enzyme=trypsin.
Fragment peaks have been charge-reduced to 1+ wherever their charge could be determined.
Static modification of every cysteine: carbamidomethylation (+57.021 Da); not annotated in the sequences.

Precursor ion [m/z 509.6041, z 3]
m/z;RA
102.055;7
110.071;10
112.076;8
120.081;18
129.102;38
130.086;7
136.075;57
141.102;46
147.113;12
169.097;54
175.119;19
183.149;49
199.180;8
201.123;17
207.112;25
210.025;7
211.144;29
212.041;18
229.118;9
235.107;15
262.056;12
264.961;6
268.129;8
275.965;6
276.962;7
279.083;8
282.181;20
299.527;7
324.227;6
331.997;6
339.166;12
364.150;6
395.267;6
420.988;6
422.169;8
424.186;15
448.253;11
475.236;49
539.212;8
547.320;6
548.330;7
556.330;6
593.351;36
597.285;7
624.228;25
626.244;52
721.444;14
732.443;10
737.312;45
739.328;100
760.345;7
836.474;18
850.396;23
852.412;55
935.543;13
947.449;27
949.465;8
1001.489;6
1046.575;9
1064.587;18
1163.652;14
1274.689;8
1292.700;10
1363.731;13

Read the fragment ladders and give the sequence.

The precursor is at m/z 509.6041, its charge is 3+, and its neutral mass is 1525.790 Da.

y-ion ladder, read starting at the C-terminus, from H2O plus a proton (19.018):
y1 175.119: +156.101 = R
y(n) 593.351: +418.232 = an unresolved gap
y(n) 721.444: +128.093 = K
y(n) 836.474: +115.030 = D
y(n) 935.543: +99.069 = V
y(n) 1064.587: +129.044 = E
y(n) 1163.652: +99.065 = V
y(n) 1292.700: +129.048 = E
y(n) 1363.731: +71.031 = A
From: last y ion; to: whole peptide (MH+); difference: 163.07 = Y

The b-ion series, read from the N-terminus, with a start of 1.007 (one proton):
b2 235.107: +234.100 = a gap (could be A + Y, or F + S, or H + P, in either order)
b3 364.150: +129.043 = E

These steps get as far as YAEVEVDK[418.232 Da]R, leaving the gaps open.

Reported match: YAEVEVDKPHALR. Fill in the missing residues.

PHAL accounts for the 418.232 gap (calc. 418.233).
Peptide mass: 1525.789 Da (calculated).

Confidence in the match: 0.99
Peak assignments:
175.119: y1
593.351: y5
721.444: y6
836.474: y7
935.543: y8
1064.587: y9
1163.652: y10
1292.700: y11
1363.731: y12
235.107: b2
364.150: b3
1046.575: y9-H2O
1274.689: y11-H2O
207.112: a2
102.055: immonium E
110.071: immonium H
136.075: immonium Y